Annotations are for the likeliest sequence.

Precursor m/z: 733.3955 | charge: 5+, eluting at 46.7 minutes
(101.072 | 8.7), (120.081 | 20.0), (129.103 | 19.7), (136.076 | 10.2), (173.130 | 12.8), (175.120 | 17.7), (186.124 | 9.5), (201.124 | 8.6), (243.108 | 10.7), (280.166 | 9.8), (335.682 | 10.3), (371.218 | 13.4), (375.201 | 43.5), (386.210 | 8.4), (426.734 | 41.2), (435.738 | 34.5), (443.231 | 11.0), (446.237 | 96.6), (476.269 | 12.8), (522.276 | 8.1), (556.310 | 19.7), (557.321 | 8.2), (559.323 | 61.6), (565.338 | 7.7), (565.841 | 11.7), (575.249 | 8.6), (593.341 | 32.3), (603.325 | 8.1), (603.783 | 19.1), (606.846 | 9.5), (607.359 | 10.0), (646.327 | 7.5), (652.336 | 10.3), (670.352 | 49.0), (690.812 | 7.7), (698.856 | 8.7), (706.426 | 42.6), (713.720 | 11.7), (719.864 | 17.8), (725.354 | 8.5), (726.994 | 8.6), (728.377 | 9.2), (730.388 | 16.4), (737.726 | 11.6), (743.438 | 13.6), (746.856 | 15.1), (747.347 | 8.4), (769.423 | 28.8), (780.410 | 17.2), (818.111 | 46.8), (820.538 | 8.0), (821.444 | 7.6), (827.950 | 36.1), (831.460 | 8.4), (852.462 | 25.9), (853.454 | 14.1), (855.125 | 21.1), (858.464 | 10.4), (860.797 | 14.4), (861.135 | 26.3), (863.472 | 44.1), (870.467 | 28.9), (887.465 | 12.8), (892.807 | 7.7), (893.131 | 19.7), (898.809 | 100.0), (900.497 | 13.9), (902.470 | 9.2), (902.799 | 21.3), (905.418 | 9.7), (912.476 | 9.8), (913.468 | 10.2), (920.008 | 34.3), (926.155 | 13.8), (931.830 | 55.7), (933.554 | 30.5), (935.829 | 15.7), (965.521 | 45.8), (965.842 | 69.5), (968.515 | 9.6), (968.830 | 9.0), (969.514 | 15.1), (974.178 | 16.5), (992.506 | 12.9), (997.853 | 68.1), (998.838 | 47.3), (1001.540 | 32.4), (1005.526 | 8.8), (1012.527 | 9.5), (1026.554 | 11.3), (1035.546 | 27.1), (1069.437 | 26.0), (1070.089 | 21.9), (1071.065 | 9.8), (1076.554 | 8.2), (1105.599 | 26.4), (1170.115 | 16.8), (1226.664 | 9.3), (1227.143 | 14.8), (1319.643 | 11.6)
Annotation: 898.809 y25^3, 446.237 y4, 997.853 b29^3, 559.323 y5, 931.830 y26^3, 670.352 b7, 818.111 y23^3, 965.521 y27^3, 863.472 y17^2, 375.201 y3, 426.734 b9-H2O^2, 827.950 y16^2, 435.738 b9^2, 920.008 y18^2, 1001.540 y19^2, 870.467 b9, 769.423 b8, 1035.546 b30^3, 1105.599 y21^2, 861.135 y24^3 M+1, 852.462 b9-H2O, 1070.089 y20^2, 902.799 b26^3, 556.310 b6, 175.120 y1, 780.410 y22^3, 1170.115 y22^2, 974.178 b28^3, 935.829 b27^3, 969.514 b18^2, 860.797 y24^3, 853.454 b9-NH3, 743.438 y7, 173.130 int. VT-CO, 476.269 y13^3, 713.720 y20^3, 443.231 b5, 243.108 int. NQ, 858.464 y8, 652.336 b7-H2O, 335.682 b7^2, 136.076 immonium Y, 280.166 y5^2, 606.846 y11^2, 1226.664 y23^2, 101.072 immonium Q, 201.124 int. VT, 386.210 b4
Assignment: ADKAGLNVTVNQLEAHYLAGGNVDRVVDALIAAER
Certainty: 99%
Next best: none close
Modifications: none | Share of listed intensity explained: 63% | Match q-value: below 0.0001 | Measured neutral mass: 3661.941 Da | Residues the ladder does not order: A1-A4, G20-N22, V23-D24, R25-V26, A33-E34

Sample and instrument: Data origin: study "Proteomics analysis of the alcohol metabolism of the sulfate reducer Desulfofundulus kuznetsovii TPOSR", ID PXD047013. The material is from Desulfofundulus sp. TPOSR. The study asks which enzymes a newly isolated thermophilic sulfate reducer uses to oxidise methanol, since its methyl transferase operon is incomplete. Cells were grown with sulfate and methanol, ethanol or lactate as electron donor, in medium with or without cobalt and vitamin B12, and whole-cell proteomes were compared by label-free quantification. Sample conditions: strain: TPOSR (DSM 110707); genome: GCF_011393055.1; material: cells; treatment: lactate (20 mM) as electron donor; time: mid-exponential phase. The proteins were cleaved with trypsin. Peptides were fragmented with HCD and the spectra were recorded on Orbitrap Exploris 480.